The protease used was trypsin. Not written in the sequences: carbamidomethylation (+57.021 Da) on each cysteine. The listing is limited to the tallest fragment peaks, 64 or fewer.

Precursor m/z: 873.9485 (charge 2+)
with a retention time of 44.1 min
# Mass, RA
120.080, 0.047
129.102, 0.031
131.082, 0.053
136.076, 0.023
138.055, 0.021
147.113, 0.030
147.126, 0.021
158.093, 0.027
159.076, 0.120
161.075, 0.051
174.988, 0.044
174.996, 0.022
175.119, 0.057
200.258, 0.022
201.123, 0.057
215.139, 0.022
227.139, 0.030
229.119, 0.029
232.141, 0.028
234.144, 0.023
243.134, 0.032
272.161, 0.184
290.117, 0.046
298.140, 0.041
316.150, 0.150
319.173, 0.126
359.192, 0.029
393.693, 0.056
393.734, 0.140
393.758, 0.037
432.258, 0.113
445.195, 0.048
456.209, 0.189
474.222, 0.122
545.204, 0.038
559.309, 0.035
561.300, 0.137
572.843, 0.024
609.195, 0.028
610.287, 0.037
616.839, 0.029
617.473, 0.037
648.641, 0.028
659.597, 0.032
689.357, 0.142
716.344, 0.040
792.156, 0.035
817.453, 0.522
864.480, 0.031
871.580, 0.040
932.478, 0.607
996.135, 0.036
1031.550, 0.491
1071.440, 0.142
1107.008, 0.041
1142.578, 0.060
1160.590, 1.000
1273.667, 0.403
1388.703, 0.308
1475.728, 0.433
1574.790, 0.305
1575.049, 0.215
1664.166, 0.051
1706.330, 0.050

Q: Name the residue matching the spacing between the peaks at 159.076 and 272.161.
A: Subtraction gives 113.085, which matches the residue mass of leucine or isoleucine (L/I) (113.084).

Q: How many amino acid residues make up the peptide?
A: Residues: 16.

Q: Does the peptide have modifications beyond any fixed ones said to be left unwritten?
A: No, there is none to report.

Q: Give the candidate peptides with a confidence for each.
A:
#1 SAISDIEVDKQELSGR - 0.99

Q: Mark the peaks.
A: 131.08 -> a2, 158.09 -> y1-NH3, 159.08 -> b2, 175.12 -> y1, 201.12 -> internal IS, 215.14 -> internal IE-CO, 229.12 -> internal DI, 232.14 -> y2, 243.13 -> internal IE, 272.16 -> b3, 298.14 -> internal ISD-H2O, 316.15 -> internal ISD, 319.17 -> y3, 359.19 -> b4, 432.26 -> y4, 445.20 -> internal SDIE, 456.21 -> b5-H2O, 474.22 -> b5, 561.30 -> y5, 689.36 -> y6, 716.34 -> b7, 817.45 -> y7, 932.48 -> y8, 1031.55 -> y9, 1142.58 -> y10-H2O, 1160.59 -> y10, 1273.67 -> y11, 1388.70 -> y12, 1475.73 -> y13

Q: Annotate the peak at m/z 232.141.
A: Peak at m/z 232.141, assigned y2: the last 2 residues (GR), charge 1+.

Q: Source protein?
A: Valine--tRNA ligase (A0A3Q0KJL0), residues 251 to 266.